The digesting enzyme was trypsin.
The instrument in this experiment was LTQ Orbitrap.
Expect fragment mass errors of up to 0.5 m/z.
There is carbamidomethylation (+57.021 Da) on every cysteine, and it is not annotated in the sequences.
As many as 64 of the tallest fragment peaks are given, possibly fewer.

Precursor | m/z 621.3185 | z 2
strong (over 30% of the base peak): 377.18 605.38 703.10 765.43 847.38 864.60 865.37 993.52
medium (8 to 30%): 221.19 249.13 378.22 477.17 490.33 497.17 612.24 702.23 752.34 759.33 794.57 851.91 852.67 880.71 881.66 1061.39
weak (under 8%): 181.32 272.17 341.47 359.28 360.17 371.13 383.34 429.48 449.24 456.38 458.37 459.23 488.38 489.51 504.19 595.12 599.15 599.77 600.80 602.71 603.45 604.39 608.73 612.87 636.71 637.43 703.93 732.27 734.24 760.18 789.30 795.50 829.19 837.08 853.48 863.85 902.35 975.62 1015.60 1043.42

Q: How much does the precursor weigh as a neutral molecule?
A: 1240.622 Da, where the mass equals 2 times (m/z − 1.00728).

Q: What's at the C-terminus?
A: Arginine (R).

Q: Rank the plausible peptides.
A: TFEVCDLPVR[+6.0201]
Probability: 0.99

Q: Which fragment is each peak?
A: 221.19 a2 | 249.13 b2 | 359.28 y3-18 | 377.18 y3 | 378.22 b3 | 383.34 y6(2+) | 449.24 a4 | 459.23 b4-18 | 477.17 b4 | 490.33 y4 | 497.17 y8(2+) | 605.38 y5 | 612.24 parent-18(2+) | 734.24 b6-18 | 752.34 b6 | 765.43 y6 | 847.38 b7-18 | 864.60 y7 | 993.52 y8 | 1043.42 b9-18 | 1061.39 b9

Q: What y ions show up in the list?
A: y3, y4, y5, y6, y7 and y8.